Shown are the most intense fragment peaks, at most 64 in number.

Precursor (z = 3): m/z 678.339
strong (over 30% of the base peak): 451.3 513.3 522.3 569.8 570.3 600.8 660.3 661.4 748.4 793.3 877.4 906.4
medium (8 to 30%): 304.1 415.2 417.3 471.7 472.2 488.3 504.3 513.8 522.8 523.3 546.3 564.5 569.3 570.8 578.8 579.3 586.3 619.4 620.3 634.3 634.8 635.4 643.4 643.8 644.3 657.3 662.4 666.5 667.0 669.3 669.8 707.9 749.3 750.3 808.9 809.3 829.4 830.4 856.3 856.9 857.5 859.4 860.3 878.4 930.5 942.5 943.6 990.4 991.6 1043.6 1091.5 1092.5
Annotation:
y2+ +ER	304.1
y3+ +I	417.3
y4+ +S	504.3
y5+ +D	619.4
y6+ +E	748.4
y7+ +E	877.4
y8+ +L	990.4
y9+ +T	1091.5
y9++	546.3
b4+	829.4
b5+ +I	942.5
b6+ +T	1043.6
b6++	522.3
b7++ +L	578.8
b8++ +E	643.4
b9++ +E	707.9
b11++ +DS	809.3
b7-H2O++	569.8
b8-H2O++	634.3
y5+ M+1	620.3
y6+ M+1	749.3
b4+ M+1	830.4
y7+ M+1	878.4
b5+ M+1	943.6
y8+ M+1	991.6
y9+ M+1	1092.5
Call: (tmtpro)-TFM(ox)EITLEEDSIER (99%)
Mods: a TMTpro tag on the N-terminus and oxidation on M3; Bonds covered: 9 of 13; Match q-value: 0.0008; Protein's organism: Homo sapiens; Residues the ladder does not order: T1-E4, E13-R14

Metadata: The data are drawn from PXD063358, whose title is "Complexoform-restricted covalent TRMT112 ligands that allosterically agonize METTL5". Biological source: Homo sapiens. Conditions of this sample: strain: Ramos; material: cells; extract: streptavidin enrichment of probe-labelled proteins (protein-directed ABPP); method: TMT multiplex, MS3, Orbitrap; multiplexed conditions: DMSO or competitors FWG-1A, FWG-1B, FWG-2A, FWG-2B (50 µM, 3 h) followed by alkyne probes FWG-3A, FWG-3B, FWG-4A, FWG-4B (10 µM, 1 h); fraction: 04. The peptides come from proteins digested with trypsin. These are CID spectra. Expect fragment mass errors of up to 0.5 m/z.